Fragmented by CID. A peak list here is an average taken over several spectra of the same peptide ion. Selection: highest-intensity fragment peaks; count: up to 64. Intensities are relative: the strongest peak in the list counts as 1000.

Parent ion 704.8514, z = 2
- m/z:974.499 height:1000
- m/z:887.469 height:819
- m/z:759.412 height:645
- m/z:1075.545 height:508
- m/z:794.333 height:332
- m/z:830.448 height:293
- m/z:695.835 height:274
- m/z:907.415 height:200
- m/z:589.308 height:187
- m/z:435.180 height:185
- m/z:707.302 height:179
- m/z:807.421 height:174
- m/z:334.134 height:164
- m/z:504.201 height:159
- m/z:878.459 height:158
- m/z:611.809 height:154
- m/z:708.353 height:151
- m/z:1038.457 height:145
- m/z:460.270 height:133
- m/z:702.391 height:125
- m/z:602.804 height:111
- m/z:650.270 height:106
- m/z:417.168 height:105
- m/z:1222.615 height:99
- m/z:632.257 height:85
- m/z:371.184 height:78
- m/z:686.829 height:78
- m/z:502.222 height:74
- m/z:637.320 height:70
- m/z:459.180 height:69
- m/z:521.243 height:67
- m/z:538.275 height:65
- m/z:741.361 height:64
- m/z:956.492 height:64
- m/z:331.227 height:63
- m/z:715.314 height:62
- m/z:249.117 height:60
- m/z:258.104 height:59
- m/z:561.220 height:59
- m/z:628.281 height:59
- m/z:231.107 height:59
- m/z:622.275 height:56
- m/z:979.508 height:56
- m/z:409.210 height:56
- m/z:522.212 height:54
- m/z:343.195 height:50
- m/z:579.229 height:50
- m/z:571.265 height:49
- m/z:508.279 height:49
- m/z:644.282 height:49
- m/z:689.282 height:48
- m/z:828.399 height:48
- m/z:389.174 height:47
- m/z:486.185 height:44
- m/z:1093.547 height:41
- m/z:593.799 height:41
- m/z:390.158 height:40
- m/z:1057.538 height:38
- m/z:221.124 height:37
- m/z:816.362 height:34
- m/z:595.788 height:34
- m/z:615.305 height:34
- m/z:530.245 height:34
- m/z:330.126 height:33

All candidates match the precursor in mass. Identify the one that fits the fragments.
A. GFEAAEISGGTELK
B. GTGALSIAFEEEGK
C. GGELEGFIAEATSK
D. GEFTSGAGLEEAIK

The answer is D. Matched b and y ions: 4 for A, 0 for B, 0 for C and 17 for D.

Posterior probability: 99%
Assigned peaks: 221.124 is int FT-CO; 231.107 is int FT-H2O; 249.117 is int FT; 330.126 is int EEA; 331.227 is y3; 334.134 is b3; 371.184 is int AGLE; 417.168 is b4-H2O; 435.180 is b4; 460.270 is y4; 504.201 is b5-H2O; 522.212 is b5; 538.275 is y11 2+; 561.220 is b6-H2O; 579.229 is b6; 589.308 is y5; 602.804 is y12-H2O 2+; 611.809 is y12 2+; 622.275 is a7; 632.257 is b7-H2O; 650.270 is b7; 689.282 is b8-H2O; 695.835 is parent-H2O 2+; 702.391 is y6; 759.412 is y7; 830.448 is y8; 887.469 is y9; 956.492 is y10-H2O; 974.499 is y10; 1057.538 is y11-H2O; 1075.545 is y11; 1222.615 is y12